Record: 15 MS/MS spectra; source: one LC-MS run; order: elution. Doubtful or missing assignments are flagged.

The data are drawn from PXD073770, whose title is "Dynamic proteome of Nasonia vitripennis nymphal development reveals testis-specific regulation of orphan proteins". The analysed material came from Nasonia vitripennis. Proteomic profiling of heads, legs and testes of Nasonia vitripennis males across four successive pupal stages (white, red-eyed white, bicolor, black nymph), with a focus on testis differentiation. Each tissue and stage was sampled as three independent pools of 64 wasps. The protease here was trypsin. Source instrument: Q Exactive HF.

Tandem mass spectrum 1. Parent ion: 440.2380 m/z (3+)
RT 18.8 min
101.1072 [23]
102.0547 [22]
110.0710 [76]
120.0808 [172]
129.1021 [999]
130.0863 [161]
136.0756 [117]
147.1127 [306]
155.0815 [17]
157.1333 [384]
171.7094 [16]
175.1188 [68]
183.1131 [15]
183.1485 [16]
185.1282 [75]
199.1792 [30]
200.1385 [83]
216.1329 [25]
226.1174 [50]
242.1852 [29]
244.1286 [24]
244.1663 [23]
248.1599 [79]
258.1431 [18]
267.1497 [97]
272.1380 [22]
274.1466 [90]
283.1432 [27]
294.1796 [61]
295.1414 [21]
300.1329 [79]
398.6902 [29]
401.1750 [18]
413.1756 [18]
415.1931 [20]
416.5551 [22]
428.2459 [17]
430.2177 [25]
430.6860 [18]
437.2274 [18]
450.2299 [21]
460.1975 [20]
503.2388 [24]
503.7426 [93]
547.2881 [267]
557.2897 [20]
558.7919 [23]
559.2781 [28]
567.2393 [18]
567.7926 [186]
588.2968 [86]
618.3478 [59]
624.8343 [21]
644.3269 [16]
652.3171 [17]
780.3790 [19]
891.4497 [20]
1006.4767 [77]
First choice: ALKDESKPW(ox)TK
ID confidence: 75%
Precursor neutral mass: 1317.692 Da
Annotated peaks: 147.1127: y1, 248.1599: y2, 450.2299: y3, 547.2881: y4, 274.1466: y4(2+), 891.4497: y7, 1006.4767: y8, 503.7426: y8(2+), 567.7926: y9(2+), 416.5551: y10(3+), 185.1282: b2, 428.2459: b4, 557.2897: b5, 644.3269: b6, 129.1021: y1-H2O, 130.0863: y1-NH3, 437.2274: y7-H2O(2+), 558.7919: y9-H2O(2+), 559.2781: y9-NH3(2+), 157.1333: a2, 216.1329: internal SK, 242.1852: internal LK, 244.1286: internal KD, 272.1380: internal PW(ox)-CO, 300.1329: internal PW(ox), 101.1072: immonium K, 102.0547: immonium E

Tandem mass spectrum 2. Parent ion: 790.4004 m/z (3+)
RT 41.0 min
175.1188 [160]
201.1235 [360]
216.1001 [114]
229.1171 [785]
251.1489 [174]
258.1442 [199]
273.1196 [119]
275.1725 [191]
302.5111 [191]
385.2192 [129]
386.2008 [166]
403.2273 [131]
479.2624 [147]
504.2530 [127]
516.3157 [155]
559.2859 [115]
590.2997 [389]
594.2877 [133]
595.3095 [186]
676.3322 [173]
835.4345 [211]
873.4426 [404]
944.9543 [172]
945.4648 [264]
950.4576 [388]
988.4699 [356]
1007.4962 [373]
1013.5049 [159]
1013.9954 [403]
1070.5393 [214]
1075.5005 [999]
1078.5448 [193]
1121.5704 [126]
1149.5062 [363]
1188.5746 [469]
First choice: VEIHDLQDKTISDNNELQQK at M+2
ID confidence: 99%
Precursor neutral mass: 2368.179 Da (M+2 peak) | Order taken from the database: V1-E2, L6-Q7, N14-E16, Q19-K20
Annotated peaks: 275.1725: y2, 403.2273: y3, 516.3157: y4, 873.4426: y7, 988.4699: y8, 1075.5005: y9, 1188.5746: y10, 944.9543: y16(2+), 1013.5049: y17(2+), 229.1171: b2, 479.2624: b4, 594.2877: b5, 835.4345: b7, 950.4576: b8, 1078.5448: b9, 590.2997: b10(2+), 258.1442: y2-NH3, 385.2192: y3-H2O, 386.2008: y3-NH3, 201.1235: a2, 251.1489: internal IH

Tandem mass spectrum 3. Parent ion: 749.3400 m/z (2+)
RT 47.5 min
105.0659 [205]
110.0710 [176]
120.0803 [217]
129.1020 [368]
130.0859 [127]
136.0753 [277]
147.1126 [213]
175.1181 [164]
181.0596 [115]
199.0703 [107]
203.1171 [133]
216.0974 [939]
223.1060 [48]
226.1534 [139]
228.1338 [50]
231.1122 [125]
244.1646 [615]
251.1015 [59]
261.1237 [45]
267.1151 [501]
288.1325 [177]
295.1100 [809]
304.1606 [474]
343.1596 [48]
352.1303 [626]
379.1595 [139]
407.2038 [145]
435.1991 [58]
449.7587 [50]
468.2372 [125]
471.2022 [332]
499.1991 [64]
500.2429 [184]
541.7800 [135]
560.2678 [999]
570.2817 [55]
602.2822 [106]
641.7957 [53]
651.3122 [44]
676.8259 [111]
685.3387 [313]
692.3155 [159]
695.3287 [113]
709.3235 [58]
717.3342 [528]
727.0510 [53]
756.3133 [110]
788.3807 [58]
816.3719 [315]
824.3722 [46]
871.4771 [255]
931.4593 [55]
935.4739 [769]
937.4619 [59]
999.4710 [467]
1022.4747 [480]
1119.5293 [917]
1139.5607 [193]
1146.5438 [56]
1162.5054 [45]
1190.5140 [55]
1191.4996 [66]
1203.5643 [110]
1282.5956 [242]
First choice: M(ox)FGFPNHMM(diox)LPK
ID confidence: 55%
Other contenders: M(ox)FGFPNHM(diox)MLPK 35%
Positional isomers that this scan does not fully resolve.
Precursor neutral mass: 1496.665 Da
Annotated peaks for the leading candidate: 147.1126: y1, 244.1646: y2, 651.3122: y5, 788.3807: y6, 999.4710: y8, 500.2429: y8(2+), 1146.5438: y9, 1203.5643: y10, 602.2822: y10(2+), 295.1100: b2, 352.1303: b3, 499.1991: b4, 129.1020: y1-H2O, 130.0859: y1-NH3, 226.1534: y2-H2O, 231.1122: b2-CH4SO, 288.1325: b3-CH4SO, 435.1991: b4-CH4SO, 1190.5140: b10-CH4SO, 267.1151: a2, 471.2022: a4, 717.3342: parent-CH4SO(2+), 756.3133: internal PNHMM(diox)L, 110.0710: immonium H, 120.0803: immonium F

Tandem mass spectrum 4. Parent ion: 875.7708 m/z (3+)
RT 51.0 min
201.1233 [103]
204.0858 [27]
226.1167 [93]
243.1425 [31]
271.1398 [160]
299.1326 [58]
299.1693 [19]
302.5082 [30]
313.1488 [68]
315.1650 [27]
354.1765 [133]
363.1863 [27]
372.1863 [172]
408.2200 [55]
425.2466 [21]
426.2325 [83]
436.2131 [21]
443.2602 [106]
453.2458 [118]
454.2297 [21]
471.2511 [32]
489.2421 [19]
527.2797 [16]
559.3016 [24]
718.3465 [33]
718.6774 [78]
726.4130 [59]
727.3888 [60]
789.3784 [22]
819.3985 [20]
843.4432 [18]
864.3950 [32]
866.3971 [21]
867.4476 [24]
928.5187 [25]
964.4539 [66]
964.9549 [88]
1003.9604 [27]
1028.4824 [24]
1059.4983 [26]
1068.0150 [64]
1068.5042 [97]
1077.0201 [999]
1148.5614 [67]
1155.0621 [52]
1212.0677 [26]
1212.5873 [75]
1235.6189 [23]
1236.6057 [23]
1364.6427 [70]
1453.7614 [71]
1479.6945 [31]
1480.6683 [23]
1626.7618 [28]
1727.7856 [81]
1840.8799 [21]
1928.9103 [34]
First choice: TVNGVPQSITFDESASSTSRPVTDK at M+2
ID confidence: 99%
Precursor neutral mass: 2624.291 Da (M+2 peak) | Order taken from the database: T1-V2, A15-R20, P21-V22, T23-K25
Annotated peaks: 363.1863: y3, 559.3016: y5, 1148.5614: y11, 1235.6189: y12, 1364.6427: y13, 1479.6945: y14, 1626.7618: y15, 1727.7856: y16, 864.3950: y16(2+), 1840.8799: y17, 964.4539: y18(2+), 1028.4824: y19(2+), 1077.0201: y20(2+), 1155.0621: y22(2+), 1212.0677: y23(2+), 201.1233: b2, 315.1650: b3, 372.1863: b4, 471.2511: b5, 1068.0150: y20-H2O(2+), 1068.5042: y20-NH3(2+), 354.1765: b4-H2O, 453.2458: b5-H2O, 454.2297: b5-NH3, 443.2602: a5, 226.1167: internal PQ, 271.1398: internal VNG, 313.1488: internal PQS, 426.2325: internal PQSI, 527.2797: internal PQSIT, 964.9549: y18(2+) isotope

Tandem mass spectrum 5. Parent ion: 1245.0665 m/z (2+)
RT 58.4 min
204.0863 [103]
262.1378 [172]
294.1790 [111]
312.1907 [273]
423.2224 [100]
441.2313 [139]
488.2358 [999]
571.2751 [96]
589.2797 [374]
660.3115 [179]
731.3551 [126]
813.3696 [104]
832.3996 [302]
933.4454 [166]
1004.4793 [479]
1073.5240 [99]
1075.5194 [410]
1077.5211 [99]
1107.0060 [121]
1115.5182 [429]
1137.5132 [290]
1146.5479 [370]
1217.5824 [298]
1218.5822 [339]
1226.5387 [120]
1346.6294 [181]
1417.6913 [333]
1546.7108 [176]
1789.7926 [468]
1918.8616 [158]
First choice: EEPLTEGGEEAEAAAATTAATPEDK at M+1
ID confidence: 99%
Protein match: Uncharacterized protein (100119412, A0A7M7G403) | Precursor neutral mass: 2488.118 Da (M+1 peak) | Order taken from the database: P3-T5, P22-E23, D24-K25
Annotated peaks: 262.1378: y2, 488.2358: y4, 589.2797: y5, 660.3115: y6, 731.3551: y7, 832.3996: y8, 933.4454: y9, 1004.4793: y10, 1075.5194: y11, 1146.5479: y12, 1217.5824: y13, 1346.6294: y14, 1417.6913: y15, 1546.7108: y16, 1789.7926: y19, 1918.8616: y20, 1115.5182: y23(2+), 813.3696: b8, 571.2751: y5-H2O, 1107.0060: y23-NH3(2+), 294.1790: internal PLT-H2O, 312.1907: internal PLT, 441.2313: internal EPLT, 1218.5822: y13 isotope

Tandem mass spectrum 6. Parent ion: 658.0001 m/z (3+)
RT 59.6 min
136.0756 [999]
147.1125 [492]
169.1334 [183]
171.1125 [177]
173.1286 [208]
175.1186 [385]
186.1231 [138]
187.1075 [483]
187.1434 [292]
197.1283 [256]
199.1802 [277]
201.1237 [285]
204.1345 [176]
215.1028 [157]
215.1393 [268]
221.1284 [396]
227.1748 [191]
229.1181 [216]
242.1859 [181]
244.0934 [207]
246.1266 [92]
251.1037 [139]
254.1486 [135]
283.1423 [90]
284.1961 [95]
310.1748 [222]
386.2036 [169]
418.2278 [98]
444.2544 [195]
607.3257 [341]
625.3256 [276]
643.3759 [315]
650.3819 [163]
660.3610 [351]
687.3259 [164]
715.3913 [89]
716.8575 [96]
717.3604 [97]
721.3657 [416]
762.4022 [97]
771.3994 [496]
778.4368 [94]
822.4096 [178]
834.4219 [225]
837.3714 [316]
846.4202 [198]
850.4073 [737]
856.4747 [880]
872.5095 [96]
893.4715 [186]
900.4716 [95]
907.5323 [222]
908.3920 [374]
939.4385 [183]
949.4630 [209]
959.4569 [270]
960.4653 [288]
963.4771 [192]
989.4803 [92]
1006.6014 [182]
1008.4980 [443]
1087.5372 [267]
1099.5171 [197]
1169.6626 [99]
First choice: RVTSYNELDDQLNYLK at M+1
ID confidence: 99%
Protein match: Dolichyl-diphosphooligosaccharide--protein glycosyltransferase subunit 1 (100116460, A0A7M7J4Z7) | Precursor neutral mass: 1970.978 Da (M+1 peak) | Order taken from the database: R1-S4, L12-L15
Annotated peaks: 147.1125: y1, 650.3819: y5, 778.4368: y6, 893.4715: y7, 1008.4980: y8, 444.2544: b4, 607.3257: b5, 721.3657: b6, 850.4073: b7, 963.4771: b8, 242.1859: y2-H2O, 822.4096: a7, 136.0756: immonium Y

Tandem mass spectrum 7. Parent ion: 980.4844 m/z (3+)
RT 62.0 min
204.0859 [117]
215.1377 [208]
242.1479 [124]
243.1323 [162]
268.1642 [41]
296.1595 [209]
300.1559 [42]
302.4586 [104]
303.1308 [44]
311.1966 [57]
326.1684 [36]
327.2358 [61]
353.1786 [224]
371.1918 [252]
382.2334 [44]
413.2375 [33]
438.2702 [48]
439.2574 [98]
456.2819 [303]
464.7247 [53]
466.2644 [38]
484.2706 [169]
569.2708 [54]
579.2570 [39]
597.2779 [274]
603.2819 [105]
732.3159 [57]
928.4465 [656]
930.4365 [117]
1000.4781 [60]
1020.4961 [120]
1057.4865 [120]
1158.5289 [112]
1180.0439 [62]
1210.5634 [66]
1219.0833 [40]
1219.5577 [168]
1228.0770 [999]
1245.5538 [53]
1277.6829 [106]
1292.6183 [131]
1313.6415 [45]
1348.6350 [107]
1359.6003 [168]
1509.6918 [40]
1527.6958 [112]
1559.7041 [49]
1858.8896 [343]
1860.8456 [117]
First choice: ELAGLPGASFHPTTSINSTEPVENGQER at M+1
ID confidence: 90%
Precursor neutral mass: 2938.431 Da (M+1 peak) | Order taken from the database: E1-L2, A3-G4, P6-H11, P12-T14, S15-I16, P21-V22, N24-R28
Annotated peaks: 603.2819: y5, 732.3159: y6, 928.4465: y8, 464.7247: y8(2+), 1057.4865: y9, 1158.5289: y10, 1245.5538: y11, 1359.6003: y12, 1559.7041: y14, 1858.8896: y17, 1228.0770: y23(2+), 1348.6350: y26(2+), 243.1323: b2, 371.1918: b4, 484.2706: b5, 1219.0833: y23-H2O(2+), 1219.5577: y23-NH3(2+), 296.1595: b3-H2O, 353.1786: b4-H2O, 466.2644: b5-H2O, 215.1377: a2, 456.2819: a5, 242.1479: internal LAG, 268.1642: internal GLP, 300.1559: internal PTT, 326.1684: internal EPV, 597.2779: internal PGASFH

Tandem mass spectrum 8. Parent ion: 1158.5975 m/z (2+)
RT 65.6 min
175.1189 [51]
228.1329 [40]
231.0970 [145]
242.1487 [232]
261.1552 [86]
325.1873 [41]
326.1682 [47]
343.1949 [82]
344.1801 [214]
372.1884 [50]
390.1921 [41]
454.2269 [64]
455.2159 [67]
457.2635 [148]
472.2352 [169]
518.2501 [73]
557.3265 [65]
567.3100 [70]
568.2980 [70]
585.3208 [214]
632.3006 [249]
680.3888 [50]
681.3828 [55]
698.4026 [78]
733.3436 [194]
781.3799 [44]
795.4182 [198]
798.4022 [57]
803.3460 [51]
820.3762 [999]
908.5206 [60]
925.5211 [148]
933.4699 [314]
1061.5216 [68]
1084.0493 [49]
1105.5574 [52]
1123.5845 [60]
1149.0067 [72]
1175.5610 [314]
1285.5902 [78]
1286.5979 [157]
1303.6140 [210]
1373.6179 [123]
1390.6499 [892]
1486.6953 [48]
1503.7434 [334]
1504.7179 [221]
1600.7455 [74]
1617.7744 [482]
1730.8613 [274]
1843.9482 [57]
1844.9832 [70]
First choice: LQTELLNLSQNQISTNQENK at M+1
ID confidence: 98%
Protein match: Calcyclin-binding protein (103317197, A0A7M7HEU3) | Precursor neutral mass: 2315.180 Da (M+1 peak) | Order taken from the database: L1-Q2, N19-K20
Annotated peaks: 261.1552: y2, 390.1921: y3, 518.2501: y4, 632.3006: y5, 733.3436: y6, 820.3762: y7, 933.4699: y8, 1061.5216: y9, 1175.5610: y10, 1303.6140: y11, 1390.6499: y12, 1503.7434: y13, 1617.7744: y14, 1730.8613: y15, 1843.9482: y16, 242.1487: b2, 343.1949: b3, 472.2352: b4, 585.3208: b5, 698.4026: b6, 925.5211: b8, 372.1884: y3-H2O, 803.3460: y7-NH3, 1285.5902: y11-H2O, 1286.5979: y11-NH3, 1373.6179: y12-NH3, 1486.6953: y13-NH3, 1600.7455: y14-NH3, 325.1873: b3-H2O, 326.1682: b3-NH3, 454.2269: b4-H2O, 455.2159: b4-NH3, 567.3100: b5-H2O, 568.2980: b5-NH3, 680.3888: b6-H2O, 681.3828: b6-NH3, 795.4182: b7-NH3, 908.5206: b8-NH3, 1123.5845: b10-NH3, 557.3265: a5, 228.1329: internal LN, 231.0970: internal TE, 344.1801: internal TEL, 457.2635: internal TELL

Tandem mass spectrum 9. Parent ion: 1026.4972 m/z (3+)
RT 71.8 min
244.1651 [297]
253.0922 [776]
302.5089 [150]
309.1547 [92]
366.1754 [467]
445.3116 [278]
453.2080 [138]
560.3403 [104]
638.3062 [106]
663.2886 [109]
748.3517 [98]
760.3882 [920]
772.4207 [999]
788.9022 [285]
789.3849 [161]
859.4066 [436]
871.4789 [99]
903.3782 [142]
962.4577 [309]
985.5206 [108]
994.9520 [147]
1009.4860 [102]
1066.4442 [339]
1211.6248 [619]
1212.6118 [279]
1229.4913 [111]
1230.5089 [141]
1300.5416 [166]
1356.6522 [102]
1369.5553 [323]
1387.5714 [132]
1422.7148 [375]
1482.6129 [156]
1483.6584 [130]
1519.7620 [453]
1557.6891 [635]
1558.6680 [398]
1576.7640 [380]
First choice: DHLSTFSDYYASLGPPNPENVPDDGKLK at M+1
ID confidence: 99%
Protein match: Transcriptional activator protein Pur-beta (100117729, A0A7M7H5A8) | Precursor neutral mass: 3076.470 Da (M+1 peak) | Order taken from the database: D1-H2, T5-D8, P16-N17, P18-E19, P22-D23, G25-K28
Annotated peaks: 445.3116: y4, 560.3403: y5, 772.4207: y7, 871.4789: y8, 985.5206: y9, 1211.6248: y11, 1422.7148: y13, 1519.7620: y14, 760.3882: y14(2+), 788.9022: y15(2+), 253.0922: b2, 366.1754: b3, 453.2080: b4, 903.3782: b8, 1066.4442: b9, 1229.4913: b10, 1300.5416: b11, 1387.5714: b12, 1557.6891: b14, 1369.5553: b12-H2O, 309.1547: internal PPN

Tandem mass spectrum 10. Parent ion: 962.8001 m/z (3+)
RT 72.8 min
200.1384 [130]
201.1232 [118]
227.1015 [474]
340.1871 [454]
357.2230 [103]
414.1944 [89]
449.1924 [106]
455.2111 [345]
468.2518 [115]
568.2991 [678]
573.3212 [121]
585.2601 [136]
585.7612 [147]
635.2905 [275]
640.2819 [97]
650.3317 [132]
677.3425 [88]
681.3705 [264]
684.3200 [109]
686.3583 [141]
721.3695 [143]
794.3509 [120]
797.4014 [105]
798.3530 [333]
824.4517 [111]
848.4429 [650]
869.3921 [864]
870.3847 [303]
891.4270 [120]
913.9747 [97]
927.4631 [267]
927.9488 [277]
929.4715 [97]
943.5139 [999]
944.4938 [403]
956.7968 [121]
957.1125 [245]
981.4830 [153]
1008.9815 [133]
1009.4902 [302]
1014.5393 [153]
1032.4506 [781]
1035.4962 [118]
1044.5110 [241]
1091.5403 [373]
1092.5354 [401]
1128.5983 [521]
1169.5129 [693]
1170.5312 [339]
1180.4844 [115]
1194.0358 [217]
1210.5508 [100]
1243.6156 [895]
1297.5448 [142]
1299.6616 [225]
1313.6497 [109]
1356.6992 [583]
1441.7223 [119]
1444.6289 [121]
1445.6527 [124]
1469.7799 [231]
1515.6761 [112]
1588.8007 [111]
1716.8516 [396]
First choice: TVRPGLAEFQAEAAFQHYAYSVGGC(cam)R at M+1
ID confidence: 99%
Precursor neutral mass: 2885.378 Da (M+1 peak) | Order taken from the database: T1-V2, P4-E8, F9-E12, S21-V22, G23-R26
Annotated peaks: 449.1924: y4, 635.2905: y6, 798.3530: y7, 869.3921: y8, 1032.4506: y9, 1169.5129: y10, 585.2601: y10(2+), 1297.5448: y11, 1444.6289: y12, 1515.6761: y13, 201.1232: b2, 357.2230: b3, 824.4517: b8, 1299.6616: b12, 650.3317: b12(2+), 1441.7223: b14, 721.3695: b14(2+), 1588.8007: b15, 1716.8516: b16, 927.4631: b17(2+), 1008.9815: b18(2+), 1044.5110: b19(2+), 640.2819: y11-H2O(2+), 677.3425: b13-NH3(2+), 1035.4962: b19-H2O(2+), 956.7968: parent-NH3(3+), 585.7612: y10(2+) isotope, 1009.4902: b18(2+) isotope

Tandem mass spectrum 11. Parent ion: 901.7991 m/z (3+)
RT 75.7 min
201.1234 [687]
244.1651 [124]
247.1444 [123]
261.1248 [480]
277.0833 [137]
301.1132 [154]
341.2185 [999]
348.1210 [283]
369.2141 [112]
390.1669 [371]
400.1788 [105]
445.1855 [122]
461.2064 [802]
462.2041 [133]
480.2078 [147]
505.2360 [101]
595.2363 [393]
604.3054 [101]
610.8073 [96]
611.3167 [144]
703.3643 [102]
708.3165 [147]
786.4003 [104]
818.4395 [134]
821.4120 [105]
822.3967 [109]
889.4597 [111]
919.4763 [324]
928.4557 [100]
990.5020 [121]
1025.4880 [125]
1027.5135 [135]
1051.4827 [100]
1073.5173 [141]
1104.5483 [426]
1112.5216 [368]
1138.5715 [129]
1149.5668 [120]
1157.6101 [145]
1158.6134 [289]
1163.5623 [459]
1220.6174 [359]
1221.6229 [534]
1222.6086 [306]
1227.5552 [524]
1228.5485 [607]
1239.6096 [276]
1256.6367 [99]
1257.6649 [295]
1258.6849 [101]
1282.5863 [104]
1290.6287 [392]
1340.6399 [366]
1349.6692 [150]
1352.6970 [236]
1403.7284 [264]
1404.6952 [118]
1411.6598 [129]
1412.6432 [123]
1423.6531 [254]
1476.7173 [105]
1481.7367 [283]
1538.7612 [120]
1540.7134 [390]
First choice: SLVSIGTHDLDTIEGPFTYDAKPPK at M+2
ID confidence: 90%
Protein match: Phenylalanine--tRNA ligase beta subunit (A0A7M6UUY0) | Precursor neutral mass: 2702.375 Da (M+2 peak) | Order taken from the database: S1-L2, V3-D11, P16-F17, Y19-K22, P24-K25
Annotated peaks: 244.1651: y2, 341.2185: y3, 818.4395: y7, 919.4763: y8, 1220.6174: y11, 610.8073: y11(2+), 1349.6692: y12, 201.1234: b2, 1138.5715: b11, 1239.6096: b12, 1352.6970: b13, 1481.7367: b14, 1538.7612: b15, 1149.5668: y21-NH3(2+), 369.2141: b4-H2O, 1221.6229: b12-H2O, 611.3167: b12-H2O(2+)

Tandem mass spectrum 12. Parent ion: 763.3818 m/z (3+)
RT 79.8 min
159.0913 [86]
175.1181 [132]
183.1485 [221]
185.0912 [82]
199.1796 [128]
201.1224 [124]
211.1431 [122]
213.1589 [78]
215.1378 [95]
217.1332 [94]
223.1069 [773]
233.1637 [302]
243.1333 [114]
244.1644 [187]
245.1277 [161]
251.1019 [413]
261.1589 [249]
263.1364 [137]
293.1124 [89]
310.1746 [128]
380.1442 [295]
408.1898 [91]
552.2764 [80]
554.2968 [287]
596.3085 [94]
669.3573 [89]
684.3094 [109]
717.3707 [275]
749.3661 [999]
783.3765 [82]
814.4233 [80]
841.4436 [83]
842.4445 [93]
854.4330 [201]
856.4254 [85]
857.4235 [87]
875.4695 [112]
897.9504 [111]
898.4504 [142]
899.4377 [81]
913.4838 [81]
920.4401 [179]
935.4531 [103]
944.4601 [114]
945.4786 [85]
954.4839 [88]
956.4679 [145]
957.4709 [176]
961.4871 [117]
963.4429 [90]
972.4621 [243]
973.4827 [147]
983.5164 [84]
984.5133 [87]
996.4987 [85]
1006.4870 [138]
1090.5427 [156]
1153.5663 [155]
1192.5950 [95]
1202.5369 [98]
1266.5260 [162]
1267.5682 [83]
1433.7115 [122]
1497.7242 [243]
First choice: SYELSPIPFYGIHVAQM(ox)YR at M+1
ID confidence: 99%
Protein match: Uncharacterized protein (103315534, A0A7M7QJW6) | Precursor neutral mass: 2287.124 Da (M+1 peak) | Order taken from the database: S1-Y2, P6-I7, P8-Y10, G11-I12, A15-Y18
Annotated peaks: 175.1181: y1, 684.3094: y5, 783.3765: y6, 920.4401: y7, 1090.5427: y9, 1497.7242: y12, 749.3661: y12(2+), 854.4330: y14(2+), 897.9504: y15(2+), 954.4839: y16(2+), 251.1019: b2, 380.1442: b3, 717.3707: y12-CH4SO(2+), 945.4786: y16-H2O(2+), 223.1069: a2, 408.1898: internal PFY, 898.4504: y15(2+) isotope

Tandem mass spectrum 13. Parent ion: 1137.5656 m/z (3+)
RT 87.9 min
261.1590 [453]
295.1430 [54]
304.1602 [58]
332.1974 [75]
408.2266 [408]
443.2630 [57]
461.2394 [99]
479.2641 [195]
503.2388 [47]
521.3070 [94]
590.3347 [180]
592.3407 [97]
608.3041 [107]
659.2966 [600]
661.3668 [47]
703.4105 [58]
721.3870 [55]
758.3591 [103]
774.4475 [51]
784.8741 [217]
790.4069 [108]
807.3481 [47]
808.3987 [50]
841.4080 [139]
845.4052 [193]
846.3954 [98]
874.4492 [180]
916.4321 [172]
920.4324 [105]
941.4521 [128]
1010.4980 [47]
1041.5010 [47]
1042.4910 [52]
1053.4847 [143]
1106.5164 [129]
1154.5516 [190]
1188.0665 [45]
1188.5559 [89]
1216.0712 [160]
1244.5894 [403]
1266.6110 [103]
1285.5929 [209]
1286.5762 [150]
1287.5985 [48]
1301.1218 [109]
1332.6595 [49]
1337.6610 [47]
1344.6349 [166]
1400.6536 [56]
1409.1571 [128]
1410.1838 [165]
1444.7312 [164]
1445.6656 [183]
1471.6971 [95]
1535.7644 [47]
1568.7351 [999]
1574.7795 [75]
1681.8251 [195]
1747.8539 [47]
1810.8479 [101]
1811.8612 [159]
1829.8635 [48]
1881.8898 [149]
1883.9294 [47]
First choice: IFFLAESLGGYESLAELPSVMTHASVPEEER at M+2
ID confidence: 99%
Protein match: cystathionine gamma-lyase (100116486, A0A7M7G3L7) | Precursor neutral mass: 3409.675 Da (M+2 peak) | Order taken from the database: I1-F2, G10-E12, S13-L14, S19-V20, P27-E29, E30-R31
Annotated peaks: 304.1602: y2, 659.2966: y5, 758.3591: y6, 845.4052: y7, 916.4321: y8, 1053.4847: y9, 1154.5516: y10, 1285.5929: y11, 1471.6971: y13, 1568.7351: y14, 784.8741: y14(2+), 1681.8251: y15, 841.4080: y15(2+), 1810.8479: y16, 1881.8898: y17, 941.4521: y17(2+), 1041.5010: y19(2+), 1216.0712: y22(2+), 1244.5894: y23(2+), 1301.1218: y24(2+), 1344.6349: y25(2+), 1409.1571: y26(2+), 1574.7795: y29(2+), 261.1590: b2, 408.2266: b3, 521.3070: b4, 592.3407: b5, 721.3870: b6, 1400.6536: y26-NH3(2+), 790.4069: b7-H2O, 295.1430: internal FF, 332.1974: internal FLA, 461.2394: internal FLAE, 479.2641: internal FFLA, 1811.8612: y16 isotope

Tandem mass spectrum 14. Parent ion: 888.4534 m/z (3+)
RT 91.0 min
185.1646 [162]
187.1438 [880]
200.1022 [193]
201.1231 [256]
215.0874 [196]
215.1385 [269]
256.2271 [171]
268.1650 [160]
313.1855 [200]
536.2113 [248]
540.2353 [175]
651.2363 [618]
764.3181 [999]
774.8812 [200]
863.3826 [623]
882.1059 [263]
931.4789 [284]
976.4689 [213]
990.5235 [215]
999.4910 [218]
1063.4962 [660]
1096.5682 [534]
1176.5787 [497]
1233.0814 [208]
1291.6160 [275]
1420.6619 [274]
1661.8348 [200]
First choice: QALEDMITVLKEDLSLVLDC(cam)NDK at M+1
ID confidence: 99%
Protein match: T-complex protein 1 subunit gamma (A0A7M6UMW5) | Precursor neutral mass: 2662.338 Da (M+1 peak) | Order taken from the database: Q1-A2, E4-I7, T8-V9, C20-K23
Annotated peaks: 536.2113: y4, 651.2363: y5, 764.3181: y6, 863.3826: y7, 976.4689: y8, 1063.4962: y9, 1176.5787: y10, 1291.6160: y11, 1420.6619: y12, 774.8812: y13(2+), 1661.8348: y14, 931.4789: y16(2+), 200.1022: b2, 313.1855: b3, 540.2353: b5-NH3, 1096.5682: b10-H2O, 882.1059: parent-H2O(3+), 187.1438: internal IT-CO, 201.1231: internal TV, 215.1385: internal IT

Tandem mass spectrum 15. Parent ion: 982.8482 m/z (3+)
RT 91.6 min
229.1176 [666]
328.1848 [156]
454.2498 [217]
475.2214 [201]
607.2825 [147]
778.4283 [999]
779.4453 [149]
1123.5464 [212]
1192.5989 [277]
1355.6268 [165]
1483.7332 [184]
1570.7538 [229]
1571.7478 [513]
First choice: DLVM(ox)LLFETALLSSGFGLEDPQVHAAR at M+1
ID confidence: 90%
Protein match: Heat shock protein 83 (A0A7M7J988) | Precursor neutral mass: 2945.523 Da (M+1 peak) | Order taken from the database: D1-L2, L5-L12, S14-F16, G17-D20, P21-V23, H24-R27
Annotated peaks: 454.2498: y4, 778.4283: y7, 1192.5989: y11, 1483.7332: y14, 1570.7538: y15, 229.1176: b2, 328.1848: b3, 475.2214: b4, 1571.7478: y15 isotope